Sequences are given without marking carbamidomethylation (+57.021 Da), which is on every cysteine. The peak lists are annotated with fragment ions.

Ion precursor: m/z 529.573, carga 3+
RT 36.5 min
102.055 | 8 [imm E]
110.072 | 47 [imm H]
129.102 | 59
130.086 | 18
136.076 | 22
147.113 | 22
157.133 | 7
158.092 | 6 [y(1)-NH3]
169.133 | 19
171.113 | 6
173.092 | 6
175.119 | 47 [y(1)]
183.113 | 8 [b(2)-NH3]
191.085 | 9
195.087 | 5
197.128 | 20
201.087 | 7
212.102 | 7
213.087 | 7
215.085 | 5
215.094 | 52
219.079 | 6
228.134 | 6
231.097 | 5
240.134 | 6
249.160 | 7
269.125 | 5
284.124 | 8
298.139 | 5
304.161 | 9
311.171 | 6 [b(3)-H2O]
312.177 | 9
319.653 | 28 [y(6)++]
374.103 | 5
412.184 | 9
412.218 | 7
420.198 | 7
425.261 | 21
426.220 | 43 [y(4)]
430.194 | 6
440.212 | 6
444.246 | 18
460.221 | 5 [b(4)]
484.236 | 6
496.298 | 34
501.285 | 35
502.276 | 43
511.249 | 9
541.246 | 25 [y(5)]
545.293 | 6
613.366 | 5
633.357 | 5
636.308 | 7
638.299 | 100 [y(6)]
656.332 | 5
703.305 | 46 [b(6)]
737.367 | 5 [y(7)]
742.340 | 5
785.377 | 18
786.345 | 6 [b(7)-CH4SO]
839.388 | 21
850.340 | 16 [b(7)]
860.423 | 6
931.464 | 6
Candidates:
1) KAEMQDM[Oxidation]VPDGHGR: 98%
PTMs: oxidation on M7
Calculated monoisotopic mass: 1585.6977 Da
Intensity explained: 39%
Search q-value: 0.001
Order not shown by the fragments: K1-M4, Q5-D6, G11-G13

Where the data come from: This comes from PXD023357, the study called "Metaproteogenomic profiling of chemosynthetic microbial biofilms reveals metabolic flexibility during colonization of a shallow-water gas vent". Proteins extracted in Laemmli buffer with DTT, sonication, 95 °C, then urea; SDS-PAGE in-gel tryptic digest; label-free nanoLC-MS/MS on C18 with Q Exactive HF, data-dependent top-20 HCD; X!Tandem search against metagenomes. Recorded for this sample: organism: microbial mat metagenome (Epsilon- and Gammaproteobacteria); material: filamentous microbial biofilm; setting: shallow-water marine gas vent, about 3 m depth; extract: total protein, Laemmli buffer and urea, in-gel trypsin digest; method: label-free nanoLC-MS/MS, C18, Q Exactive HF, data-dependent acquisition. Enzymatic digestion was performed using trypsin.